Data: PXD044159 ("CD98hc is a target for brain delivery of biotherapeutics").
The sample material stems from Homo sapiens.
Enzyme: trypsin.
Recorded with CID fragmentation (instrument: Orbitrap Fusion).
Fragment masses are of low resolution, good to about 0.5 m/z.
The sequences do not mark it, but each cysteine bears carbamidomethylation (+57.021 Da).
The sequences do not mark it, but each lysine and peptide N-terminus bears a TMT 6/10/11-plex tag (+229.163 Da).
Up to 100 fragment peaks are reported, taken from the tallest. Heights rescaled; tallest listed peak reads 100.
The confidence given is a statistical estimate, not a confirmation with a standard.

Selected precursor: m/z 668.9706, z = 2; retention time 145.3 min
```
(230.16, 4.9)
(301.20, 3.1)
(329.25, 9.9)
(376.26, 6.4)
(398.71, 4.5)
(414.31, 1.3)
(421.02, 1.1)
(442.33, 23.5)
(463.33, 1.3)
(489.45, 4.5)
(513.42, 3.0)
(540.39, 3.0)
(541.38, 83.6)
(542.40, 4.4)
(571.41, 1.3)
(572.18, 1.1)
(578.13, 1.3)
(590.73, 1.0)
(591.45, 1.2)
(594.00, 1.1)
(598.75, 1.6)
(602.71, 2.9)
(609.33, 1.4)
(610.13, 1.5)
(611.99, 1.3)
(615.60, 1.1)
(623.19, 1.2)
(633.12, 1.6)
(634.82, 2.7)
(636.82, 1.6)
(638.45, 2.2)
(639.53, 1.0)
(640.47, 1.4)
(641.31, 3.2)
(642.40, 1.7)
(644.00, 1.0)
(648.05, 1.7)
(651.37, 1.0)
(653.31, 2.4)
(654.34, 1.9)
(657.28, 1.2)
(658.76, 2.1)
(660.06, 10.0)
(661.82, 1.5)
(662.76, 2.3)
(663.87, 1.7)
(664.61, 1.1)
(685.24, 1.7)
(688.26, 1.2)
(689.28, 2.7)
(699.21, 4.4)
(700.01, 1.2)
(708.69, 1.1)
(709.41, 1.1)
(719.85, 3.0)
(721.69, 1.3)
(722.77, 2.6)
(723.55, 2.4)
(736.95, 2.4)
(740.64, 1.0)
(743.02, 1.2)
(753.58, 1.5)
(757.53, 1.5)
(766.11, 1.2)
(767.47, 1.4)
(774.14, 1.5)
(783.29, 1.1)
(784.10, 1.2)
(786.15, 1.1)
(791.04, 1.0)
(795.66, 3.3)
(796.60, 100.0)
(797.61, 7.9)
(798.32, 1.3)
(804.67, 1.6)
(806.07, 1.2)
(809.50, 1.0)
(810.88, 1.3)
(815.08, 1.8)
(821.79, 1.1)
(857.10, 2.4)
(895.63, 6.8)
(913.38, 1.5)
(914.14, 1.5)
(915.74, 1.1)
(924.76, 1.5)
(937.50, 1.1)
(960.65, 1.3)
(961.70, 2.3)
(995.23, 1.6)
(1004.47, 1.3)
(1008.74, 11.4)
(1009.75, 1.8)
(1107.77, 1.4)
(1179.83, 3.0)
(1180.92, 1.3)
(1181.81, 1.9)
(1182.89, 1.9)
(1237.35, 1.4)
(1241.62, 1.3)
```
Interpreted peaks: 301.20 a1 | 329.25 b1 | 376.26 y1 | 398.71 y5(2+) | 442.33 b2 | 489.45 y2 | 513.42 a3 | 541.38 b3 | 542.40 b3 iso1 | 638.45 b4 | 639.53 b4 iso1 | 660.06 precursor-18(2+) | 796.60 y5 | 797.61 y5 iso1 | 895.63 y6 | 961.70 b7 | 1008.74 y7 | 1009.75 y7 iso1
First choice: VLVPPIIK
Reliability: confident, 99%
Mass error: +0.5 ppm
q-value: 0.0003
Order not fixed by the main ion series: P5-I6